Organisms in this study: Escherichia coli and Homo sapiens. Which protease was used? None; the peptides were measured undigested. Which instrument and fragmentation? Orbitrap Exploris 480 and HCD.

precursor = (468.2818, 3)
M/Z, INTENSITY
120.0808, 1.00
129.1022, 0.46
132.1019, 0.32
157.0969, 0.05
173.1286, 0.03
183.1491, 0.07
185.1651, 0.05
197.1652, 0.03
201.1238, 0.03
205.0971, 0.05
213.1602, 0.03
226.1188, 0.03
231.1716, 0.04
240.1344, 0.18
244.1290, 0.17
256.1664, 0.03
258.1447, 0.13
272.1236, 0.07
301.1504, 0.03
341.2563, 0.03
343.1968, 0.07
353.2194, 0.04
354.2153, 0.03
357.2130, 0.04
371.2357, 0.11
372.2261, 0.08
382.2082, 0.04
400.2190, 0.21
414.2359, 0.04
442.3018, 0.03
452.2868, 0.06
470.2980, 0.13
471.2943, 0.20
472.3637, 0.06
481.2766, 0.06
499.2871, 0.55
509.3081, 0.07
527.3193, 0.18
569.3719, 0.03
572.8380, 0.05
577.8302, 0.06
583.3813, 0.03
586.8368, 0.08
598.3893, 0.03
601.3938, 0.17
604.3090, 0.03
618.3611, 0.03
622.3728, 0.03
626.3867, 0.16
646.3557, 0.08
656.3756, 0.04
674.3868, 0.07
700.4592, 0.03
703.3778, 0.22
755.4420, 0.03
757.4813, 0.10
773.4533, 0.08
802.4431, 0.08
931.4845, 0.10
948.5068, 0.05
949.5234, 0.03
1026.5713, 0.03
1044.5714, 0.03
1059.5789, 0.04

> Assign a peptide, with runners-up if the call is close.
#1 KDGVVFGVEKLVL [99%]

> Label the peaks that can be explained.
132.1019 -> y1 | 231.1716 -> y2 | 601.3938 -> y5 | 700.4592 -> y6 | 757.4813 -> y7 | 244.1290 -> b2 | 301.1504 -> b3 | 400.2190 -> b4 | 499.2871 -> b5 | 646.3557 -> b6 | 703.3778 -> b7 | 802.4431 -> b8 | 931.4845 -> b9 | 1059.5789 -> b10 | 586.8368 -> b11^2+ | 213.1602 -> y2-H2O | 583.3813 -> y5-H2O | 226.1188 -> b2-H2O | 382.2082 -> b4-H2O | 481.2766 -> b5-H2O | 577.8302 -> b11-H2O^2+ | 372.2261 -> a4 | 471.2943 -> a5 | 618.3611 -> a6 | 129.1022 -> GV-CO internal | 157.0969 -> GV internal | 205.0971 -> FG internal | 240.1344 -> EK-H2O internal | 256.1664 -> GVV internal | 258.1447 -> EK internal | 272.1236 -> DGV internal | 341.2563 -> KLV internal | 357.2130 -> VEK internal | 414.2359 -> GVEK internal | 470.2980 -> VEKL internal | 120.0808 -> Imm-F

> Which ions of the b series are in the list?
b2, b3, b4, b5, b6, b7, b8, b9, b10 and b11.

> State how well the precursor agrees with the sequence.
Calculated m/z 468.2817 implies an error of +0.3 ppm.